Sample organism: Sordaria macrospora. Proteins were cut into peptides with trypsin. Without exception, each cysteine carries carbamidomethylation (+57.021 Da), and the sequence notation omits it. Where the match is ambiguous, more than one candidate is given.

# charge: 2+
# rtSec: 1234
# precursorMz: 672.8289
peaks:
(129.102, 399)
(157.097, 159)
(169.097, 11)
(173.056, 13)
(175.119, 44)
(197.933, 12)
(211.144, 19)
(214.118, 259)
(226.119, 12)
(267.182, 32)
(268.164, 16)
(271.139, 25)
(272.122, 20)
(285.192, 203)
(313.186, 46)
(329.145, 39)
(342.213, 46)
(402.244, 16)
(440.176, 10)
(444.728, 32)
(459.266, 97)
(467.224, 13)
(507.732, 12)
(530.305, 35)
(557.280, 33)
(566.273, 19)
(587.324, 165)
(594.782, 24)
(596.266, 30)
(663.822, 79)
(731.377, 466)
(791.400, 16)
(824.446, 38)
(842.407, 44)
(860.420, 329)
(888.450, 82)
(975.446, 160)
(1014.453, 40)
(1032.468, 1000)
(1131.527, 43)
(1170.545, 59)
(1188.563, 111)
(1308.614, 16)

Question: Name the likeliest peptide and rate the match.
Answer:
1. GVGVGDEGSGAGGGIR, probability 99%

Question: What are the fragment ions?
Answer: y1 175.119, y4 402.244, y5 459.266, y6 530.305, y7 587.324, y9 731.377, y10 860.420, y11 975.446, y12 1032.468, y13 1131.527, y13^2 566.273, y14 1188.563, y14^2 594.782, b2 157.097, b3 214.118, b4 313.186, b15 1170.545, y10-18 842.407, y12-18 1014.453, y12-18^2 507.732, b6-18 467.224, b7-18 596.266, a2 129.102, a4 285.192, precursor-18^2 663.822, int(GD) 173.056, int(VGD) 272.122, int(GVGD) 329.145

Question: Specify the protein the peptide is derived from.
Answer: RNA helicase (SMACR_09221, A0A8S8ZEX8), residues 852 to 867.

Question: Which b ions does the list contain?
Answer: b2, b3, b4 and b15.

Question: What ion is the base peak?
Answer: m/z 1032.468 is identified as y12, representing the last 12 residues (GDEGSGAGGGIR), charge 1+.